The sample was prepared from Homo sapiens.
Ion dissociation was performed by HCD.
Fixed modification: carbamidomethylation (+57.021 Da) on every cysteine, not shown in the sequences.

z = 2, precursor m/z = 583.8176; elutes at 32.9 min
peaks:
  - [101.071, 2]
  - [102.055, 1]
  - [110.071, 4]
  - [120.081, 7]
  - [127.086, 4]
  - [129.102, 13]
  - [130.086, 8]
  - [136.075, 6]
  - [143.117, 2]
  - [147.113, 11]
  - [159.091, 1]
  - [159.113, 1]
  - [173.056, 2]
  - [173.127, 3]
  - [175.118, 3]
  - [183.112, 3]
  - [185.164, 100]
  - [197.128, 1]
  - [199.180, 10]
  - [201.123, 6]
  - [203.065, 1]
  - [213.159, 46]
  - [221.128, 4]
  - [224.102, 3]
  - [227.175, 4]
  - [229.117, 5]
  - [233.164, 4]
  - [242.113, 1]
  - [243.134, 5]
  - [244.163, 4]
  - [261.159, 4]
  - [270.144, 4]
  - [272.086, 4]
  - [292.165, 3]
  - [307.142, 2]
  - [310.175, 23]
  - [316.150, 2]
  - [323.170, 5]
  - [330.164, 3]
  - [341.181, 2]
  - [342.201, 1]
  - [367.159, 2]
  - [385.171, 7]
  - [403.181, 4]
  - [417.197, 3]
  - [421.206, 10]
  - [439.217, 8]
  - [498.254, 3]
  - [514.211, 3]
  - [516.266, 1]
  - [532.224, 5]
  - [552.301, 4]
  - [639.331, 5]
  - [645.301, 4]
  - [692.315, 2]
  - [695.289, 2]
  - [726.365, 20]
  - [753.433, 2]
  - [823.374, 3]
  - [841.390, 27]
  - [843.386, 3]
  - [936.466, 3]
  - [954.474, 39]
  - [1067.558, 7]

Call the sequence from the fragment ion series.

Neutral mass 1165.621 Da (precursor m/z 583.8176, 2+).

Reading from the C-terminal end, the y series starts at water plus a proton (19.018):
y1 147.113: +128.095 = K
y2 310.175: +163.062 = Y
y3 439.217: +129.042 = E
y4 552.301: +113.084 = L/I
y5 639.331: +87.030 = S
y6 726.365: +87.034 = S
y7 841.390: +115.025 = D
y8 954.474: +113.084 = L/I
y9 1067.558: +113.084 = L/I
What remains between the final y ion and the whole peptide (MH+)? 99.07 = V

The peptide in the match is VLLDSSLEYK, at 1165.623 Da by calculation. The mass differences alone cannot distinguish L from I.

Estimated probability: 99%
Ions assigned:
E immonium	102.055
y1-H2O	129.102
y1-NH3	130.086
Y immonium	136.075
y1	147.113
int SL-CO	173.127
int SL-H2O	183.112
a2	185.164
int LL-CO	199.180
int SL	201.123
int DS	203.065
b2	213.159
int LL	227.175
int LD	229.117
int LE	243.134
y2-H2O	292.165
y2	310.175
int LDS	316.150
int SLE	330.164
int LLD	342.201
int LDSS	403.181
int SSLE	417.197
y3-H2O	421.206
y3	439.217
y4	552.301
y5	639.331
y6	726.365
y7-H2O	823.374
y7	841.390
y8-H2O	936.466
y8	954.474
y9	1067.558